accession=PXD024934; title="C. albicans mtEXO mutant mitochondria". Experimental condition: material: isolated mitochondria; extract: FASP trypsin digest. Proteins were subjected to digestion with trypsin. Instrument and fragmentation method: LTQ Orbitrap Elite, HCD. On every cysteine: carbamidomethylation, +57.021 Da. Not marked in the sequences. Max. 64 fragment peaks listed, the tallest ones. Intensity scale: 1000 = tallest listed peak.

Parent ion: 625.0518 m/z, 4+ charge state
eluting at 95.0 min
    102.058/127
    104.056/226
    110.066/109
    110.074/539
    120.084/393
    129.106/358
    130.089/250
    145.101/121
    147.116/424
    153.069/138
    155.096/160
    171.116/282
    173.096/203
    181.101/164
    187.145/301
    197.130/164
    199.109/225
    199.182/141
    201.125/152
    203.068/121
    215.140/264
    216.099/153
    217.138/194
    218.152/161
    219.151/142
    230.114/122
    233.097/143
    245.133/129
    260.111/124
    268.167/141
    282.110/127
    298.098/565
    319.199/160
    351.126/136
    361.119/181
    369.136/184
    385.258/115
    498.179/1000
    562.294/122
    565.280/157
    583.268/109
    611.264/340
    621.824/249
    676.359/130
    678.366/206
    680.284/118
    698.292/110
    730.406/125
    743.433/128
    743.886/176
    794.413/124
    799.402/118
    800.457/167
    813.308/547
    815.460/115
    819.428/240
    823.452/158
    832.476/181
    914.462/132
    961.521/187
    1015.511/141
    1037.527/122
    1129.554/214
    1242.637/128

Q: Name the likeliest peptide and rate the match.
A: HCAEISDPTMLLNTTHDIETAK
Match confidence: 0.99

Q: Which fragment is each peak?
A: y1 = 147.116, y2-NH3 = 201.125, y2 = 218.152, b2 = 298.098, y3 = 319.199, b3-H2O = 351.126, int. CAE = 361.119, b3 = 369.136, b4 = 498.179, y15 3+ = 562.294, y10 2+ = 565.280, a5 = 583.268, b5 = 611.264, y11 2+ = 621.824, y6 = 676.359, y12 2+ = 678.366, b6-H2O = 680.284, b6 = 698.292, y13 2+ = 743.886, y14 2+ = 794.413, y8 = 914.462, y9 = 1015.511, y10 = 1129.554, y11 = 1242.637

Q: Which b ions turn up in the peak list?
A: b2, b3, b4, b5 and b6.

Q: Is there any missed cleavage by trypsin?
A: No missed cleavages.

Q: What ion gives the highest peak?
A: The signal at m/z 498.179 is annotated b4: the first 4 residues (HCAE), charge 1+.